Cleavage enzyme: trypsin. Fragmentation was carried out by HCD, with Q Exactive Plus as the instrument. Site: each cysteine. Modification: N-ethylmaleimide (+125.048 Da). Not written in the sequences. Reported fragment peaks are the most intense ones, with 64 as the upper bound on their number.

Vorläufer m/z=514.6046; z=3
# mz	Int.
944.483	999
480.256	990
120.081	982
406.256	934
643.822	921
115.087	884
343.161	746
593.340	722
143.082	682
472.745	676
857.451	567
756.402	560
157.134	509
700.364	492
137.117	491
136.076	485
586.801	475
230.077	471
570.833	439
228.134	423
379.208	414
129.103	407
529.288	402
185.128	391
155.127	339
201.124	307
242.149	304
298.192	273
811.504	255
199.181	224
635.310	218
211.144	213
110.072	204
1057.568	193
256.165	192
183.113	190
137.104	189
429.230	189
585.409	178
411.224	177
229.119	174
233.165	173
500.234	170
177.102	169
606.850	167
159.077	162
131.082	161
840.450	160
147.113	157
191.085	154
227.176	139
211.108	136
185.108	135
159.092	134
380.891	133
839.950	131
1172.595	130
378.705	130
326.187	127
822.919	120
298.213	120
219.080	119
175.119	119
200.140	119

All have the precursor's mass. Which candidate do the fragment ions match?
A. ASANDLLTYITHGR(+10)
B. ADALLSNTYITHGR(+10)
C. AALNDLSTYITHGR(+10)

Which one? C, AALNDLSTYITHGR(+10). Per candidate, the matched b and y ions number 10 for A, 9 for B and 19 for C.

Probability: 99%
Annotation: {"185.128": "y1", "242.149": "y2", "379.208": "y3", "480.256": "y4", "593.340": "y5", "756.402": "y6", "378.705": "y6(2+)", "857.451": "y7", "429.230": "y7(2+)", "944.483": "y8", "472.745": "y8(2+)", "1057.568": "y9", "529.288": "y9(2+)", "1172.595": "y10", "586.801": "y10(2+)", "643.822": "y11(2+)", "700.364": "y12(2+)", "143.082": "b2", "256.165": "b3", "635.310": "y11-17(2+)", "115.087": "a2", "183.113": "LS-18 internal", "200.140": "LN-28 internal", "201.124": "LS internal", "228.134": "LN internal", "229.119": "DL internal", "230.077": "ND internal", "343.161": "LND internal", "110.072": "imm(H)", "136.076": "imm(Y)"}